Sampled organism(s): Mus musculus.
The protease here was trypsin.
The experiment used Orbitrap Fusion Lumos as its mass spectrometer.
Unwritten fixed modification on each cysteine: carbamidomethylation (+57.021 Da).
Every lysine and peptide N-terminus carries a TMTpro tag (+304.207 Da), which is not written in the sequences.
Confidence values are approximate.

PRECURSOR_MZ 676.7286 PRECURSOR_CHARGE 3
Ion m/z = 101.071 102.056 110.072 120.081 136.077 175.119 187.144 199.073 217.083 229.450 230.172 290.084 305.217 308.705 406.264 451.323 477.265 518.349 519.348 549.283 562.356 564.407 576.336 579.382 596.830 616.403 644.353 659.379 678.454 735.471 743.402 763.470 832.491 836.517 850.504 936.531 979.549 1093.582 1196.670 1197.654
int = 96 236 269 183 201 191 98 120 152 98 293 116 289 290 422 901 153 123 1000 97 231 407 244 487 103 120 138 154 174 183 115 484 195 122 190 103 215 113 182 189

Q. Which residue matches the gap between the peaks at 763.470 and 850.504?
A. Observed 87.034, residue mass 87.032, matched to serine (S).

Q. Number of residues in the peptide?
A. 13 residues long.

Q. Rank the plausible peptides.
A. TLPFSENVSAVQK
Confidence: very high, 99%

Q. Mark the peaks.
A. 451.323 y1, 579.382 y2, 678.454 y3, 836.517 y5, 406.264 b1, 519.348 b2, 616.403 b3, 763.470 b4, 850.504 b5, 979.549 b6, 1093.582 b7, 562.356 y2-17, 832.491 b5-18, 735.471 a4, 199.073 internal-SE-18, 217.083 internal-SE, 101.071 immonium Q, 102.056 immonium E, 120.081 immonium F, 305.217 intact tag

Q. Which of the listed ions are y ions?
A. y1, y2, y3 and y5.

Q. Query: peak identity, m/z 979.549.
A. m/z: 979.549 | Ion: b6 | Description: the first 6 residues (TLPFSE), charge 1+

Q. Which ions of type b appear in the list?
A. b1, b2, b3, b4, b5, b6 and b7.

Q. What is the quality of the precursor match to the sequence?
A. m/z (calc) = 676.7256; error = +4.5 ppm.